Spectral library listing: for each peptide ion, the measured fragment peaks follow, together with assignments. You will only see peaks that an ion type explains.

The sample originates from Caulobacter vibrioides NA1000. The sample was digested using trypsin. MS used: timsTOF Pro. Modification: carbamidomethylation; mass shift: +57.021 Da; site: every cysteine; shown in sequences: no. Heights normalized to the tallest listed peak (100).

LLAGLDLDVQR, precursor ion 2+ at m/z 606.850
227.1721 [11.7] (b(2))
355.2312 [5.1] (b(4))
402.2436 [23.8] (y(3))
517.2724 [28.4] (y(4))
630.3550 [40.6] (y(5))
745.3807 [52.4] (y(6))
858.4699 [12.4] (y(7))
915.4896 [59.1] (y(8))
986.5267 [100.0] (y(9))
Conf.: very strong, 99%